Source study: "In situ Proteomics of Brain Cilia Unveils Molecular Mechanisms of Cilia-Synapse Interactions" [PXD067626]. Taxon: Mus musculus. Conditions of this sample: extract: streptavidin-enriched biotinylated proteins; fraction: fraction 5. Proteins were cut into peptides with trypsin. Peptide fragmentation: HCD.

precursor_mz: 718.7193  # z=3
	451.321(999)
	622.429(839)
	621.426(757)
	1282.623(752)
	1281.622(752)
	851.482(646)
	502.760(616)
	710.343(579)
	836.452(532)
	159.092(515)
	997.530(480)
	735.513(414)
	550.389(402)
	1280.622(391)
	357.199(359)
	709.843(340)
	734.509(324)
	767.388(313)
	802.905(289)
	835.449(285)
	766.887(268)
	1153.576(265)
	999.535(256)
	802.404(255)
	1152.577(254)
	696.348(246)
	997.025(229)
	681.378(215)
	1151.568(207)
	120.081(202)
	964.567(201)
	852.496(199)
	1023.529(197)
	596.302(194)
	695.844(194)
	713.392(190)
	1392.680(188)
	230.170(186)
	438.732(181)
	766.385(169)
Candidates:
#1 [+304.2071]-VGHDYQWIGLN[+0.9840]DK[+304.2071]: high
Chemical formula: C86[13C]14H150N20[15N]4O28
Precursor error: -1.9 ppm
Explained intensity: 26%
Protein's organism: Mus musculus
Precursor neutral mass: 2153.136 Da
Order not fixed by the main ion series: V1-D4, G9-L10, N11-D12
Interpreted peaks:
451.321: y1+
681.378: y3+
851.482: y5+
964.567: y6+
713.392: b4+
357.199: b4++
438.732: b5++
502.760: b6++
159.092: imm W